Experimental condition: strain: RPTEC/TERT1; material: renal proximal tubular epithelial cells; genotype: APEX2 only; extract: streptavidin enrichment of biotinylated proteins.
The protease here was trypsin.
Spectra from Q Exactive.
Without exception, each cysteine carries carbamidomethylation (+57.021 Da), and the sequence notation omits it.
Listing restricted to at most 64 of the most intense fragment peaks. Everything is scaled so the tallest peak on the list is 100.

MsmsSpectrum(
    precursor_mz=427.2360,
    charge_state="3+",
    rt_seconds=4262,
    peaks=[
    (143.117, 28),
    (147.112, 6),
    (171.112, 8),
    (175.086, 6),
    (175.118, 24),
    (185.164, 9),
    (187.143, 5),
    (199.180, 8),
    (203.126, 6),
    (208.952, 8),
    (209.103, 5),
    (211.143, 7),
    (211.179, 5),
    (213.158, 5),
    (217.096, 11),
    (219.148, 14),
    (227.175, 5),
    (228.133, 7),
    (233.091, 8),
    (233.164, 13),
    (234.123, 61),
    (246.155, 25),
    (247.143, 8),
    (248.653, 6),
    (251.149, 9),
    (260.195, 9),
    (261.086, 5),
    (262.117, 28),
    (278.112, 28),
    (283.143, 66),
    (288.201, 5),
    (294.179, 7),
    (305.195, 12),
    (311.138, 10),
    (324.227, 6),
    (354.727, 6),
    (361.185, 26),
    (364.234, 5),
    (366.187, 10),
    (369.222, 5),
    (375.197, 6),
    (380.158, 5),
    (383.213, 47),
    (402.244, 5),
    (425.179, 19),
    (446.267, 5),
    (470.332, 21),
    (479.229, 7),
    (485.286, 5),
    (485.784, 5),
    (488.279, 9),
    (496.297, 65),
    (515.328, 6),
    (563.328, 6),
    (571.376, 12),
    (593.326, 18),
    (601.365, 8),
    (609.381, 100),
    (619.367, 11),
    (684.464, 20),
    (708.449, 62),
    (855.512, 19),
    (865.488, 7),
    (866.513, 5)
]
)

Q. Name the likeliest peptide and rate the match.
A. FYNFVILHAR, secure, 99%

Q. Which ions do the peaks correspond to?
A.
175.118,y1
246.155,y2
383.213,y3
496.297,y4
248.653,y4++
609.381,y5
305.195,y5++
708.449,y6
354.727,y6++
855.512,y7
485.286,y8++
311.138,b2
425.179,b3
366.187,y3-NH3
283.143,a2
185.164,internal-VI-CO
199.180,internal-IL-CO
209.103,internal-HA
213.158,internal-VI
219.148,internal-FV-CO
227.175,internal-IL
234.123,internal-NF-CO
247.143,internal-FV
251.149,internal-LH
262.117,internal-NF
278.112,internal-YN
361.185,internal-NFV
364.234,internal-ILH
485.784,y8++ M+1

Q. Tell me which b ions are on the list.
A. b2 and b3.

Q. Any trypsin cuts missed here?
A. Zero missed sites.